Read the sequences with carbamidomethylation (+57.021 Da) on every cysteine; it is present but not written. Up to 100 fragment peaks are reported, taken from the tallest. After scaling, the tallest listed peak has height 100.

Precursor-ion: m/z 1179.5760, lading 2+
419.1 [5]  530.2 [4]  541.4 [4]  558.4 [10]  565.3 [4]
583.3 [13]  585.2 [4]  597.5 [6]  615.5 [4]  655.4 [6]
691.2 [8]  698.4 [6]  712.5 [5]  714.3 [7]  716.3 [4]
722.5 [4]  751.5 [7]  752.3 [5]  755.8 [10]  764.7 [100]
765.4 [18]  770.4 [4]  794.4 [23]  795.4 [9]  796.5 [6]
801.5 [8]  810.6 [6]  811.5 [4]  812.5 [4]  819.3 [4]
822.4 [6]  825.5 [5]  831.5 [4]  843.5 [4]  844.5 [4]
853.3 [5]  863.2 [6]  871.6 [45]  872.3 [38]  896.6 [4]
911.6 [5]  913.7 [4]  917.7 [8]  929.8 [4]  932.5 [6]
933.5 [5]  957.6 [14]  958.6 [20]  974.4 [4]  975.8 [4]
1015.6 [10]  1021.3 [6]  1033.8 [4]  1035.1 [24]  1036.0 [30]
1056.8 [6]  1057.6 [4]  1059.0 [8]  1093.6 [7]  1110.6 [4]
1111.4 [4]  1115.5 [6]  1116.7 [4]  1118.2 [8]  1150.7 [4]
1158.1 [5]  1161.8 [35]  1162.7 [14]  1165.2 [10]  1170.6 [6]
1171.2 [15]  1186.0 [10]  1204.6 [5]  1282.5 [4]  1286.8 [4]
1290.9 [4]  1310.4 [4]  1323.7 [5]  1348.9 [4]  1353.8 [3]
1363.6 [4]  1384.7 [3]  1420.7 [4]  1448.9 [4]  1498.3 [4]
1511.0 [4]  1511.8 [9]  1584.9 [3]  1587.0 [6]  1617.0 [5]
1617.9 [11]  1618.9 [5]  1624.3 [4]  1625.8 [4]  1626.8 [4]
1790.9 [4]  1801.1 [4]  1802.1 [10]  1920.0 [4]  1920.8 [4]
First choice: SSDLVDVDYYQVYPRPQSAR [fairly high, 90%]
Modified residues: none | Calculated mass: 2357.1288 Da | Mass error: +3.7 ppm | Share of listed intensity explained: 31% | Backbone bonds with an ion: 7 of 19 | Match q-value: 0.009 | Protein match: Peptide ABC transporter ATP-binding protein (L860_01360, A0A9X5LW88) | Position in protein: 340-359 | Species: Cutibacterium granulosum | Precursor neutral mass: 2357.137 Da
Fragment assignments:
* 541.4 = y5-NH3
* 558.4 = y5
* 698.4 = b7-H2O
* 714.3 = y6
* 716.3 = b7
* 764.7 = y12++
* 794.4 = y7-NH3
* 795.4 = y7-NH3 isotope
* 831.5 = b8
* 871.6 = y14++
* 957.6 = y8-NH3
* 974.4 = y8
* 1035.1 = y17++
* 1384.7 = b12
* 1625.8 = y13-NH3

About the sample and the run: Sample organism: Cutibacterium granulosum DSM 20700. Digest: trypsin. Recorded with CID fragmentation (instrument: Orbitrap Fusion Lumos). Fragment tolerance: 0.5 m/z.